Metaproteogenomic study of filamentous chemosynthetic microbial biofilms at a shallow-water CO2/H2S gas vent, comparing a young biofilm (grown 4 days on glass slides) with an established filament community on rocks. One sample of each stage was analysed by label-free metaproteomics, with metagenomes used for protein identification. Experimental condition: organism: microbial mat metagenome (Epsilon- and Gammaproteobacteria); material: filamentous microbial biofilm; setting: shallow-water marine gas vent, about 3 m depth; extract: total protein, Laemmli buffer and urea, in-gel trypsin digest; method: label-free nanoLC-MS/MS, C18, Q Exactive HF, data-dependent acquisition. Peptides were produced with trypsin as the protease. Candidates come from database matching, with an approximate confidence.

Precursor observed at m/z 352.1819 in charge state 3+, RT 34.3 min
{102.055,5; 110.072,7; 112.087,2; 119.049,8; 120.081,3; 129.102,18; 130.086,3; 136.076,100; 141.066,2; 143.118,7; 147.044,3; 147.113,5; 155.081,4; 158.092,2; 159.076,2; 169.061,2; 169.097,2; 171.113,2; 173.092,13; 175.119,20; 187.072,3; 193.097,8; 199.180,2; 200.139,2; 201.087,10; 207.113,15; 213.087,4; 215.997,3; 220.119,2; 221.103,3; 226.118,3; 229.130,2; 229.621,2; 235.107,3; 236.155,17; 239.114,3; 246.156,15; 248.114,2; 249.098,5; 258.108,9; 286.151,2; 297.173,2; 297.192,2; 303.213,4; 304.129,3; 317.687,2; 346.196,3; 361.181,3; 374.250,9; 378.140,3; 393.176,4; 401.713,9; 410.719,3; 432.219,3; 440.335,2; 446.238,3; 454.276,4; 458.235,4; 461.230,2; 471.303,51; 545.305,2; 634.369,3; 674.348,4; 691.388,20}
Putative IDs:
#1 YAEGYPAKR, 99%
Mods: none; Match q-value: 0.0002; Precursor neutral mass: 1053.524 Da; Order not shown by the fragments: none
Marked peaks:
Imm-E	102.055
Imm-R-NH3	112.087
Imm-Y	136.076
y1-NH3	158.092
int(EG-CO)	159.076
int(EG-H2O)	169.061
int(PA)	169.097
int(AE-CO)	173.092
y1	175.119
int(EG)	187.072
int(AK)	200.139
int(AE)	201.087
a2	207.113
b2	235.107
y4^2+	236.155
int(AEG)	258.108
int(PAK)	297.192
y2	303.213
y5^2+	317.687
y6^2+	346.196
y3	374.250
y7-H2O^2+	401.713
y7^2+	410.719
y8^2+	446.238
y4-NH3	454.276
y4	471.303
y5	634.369
y6	691.388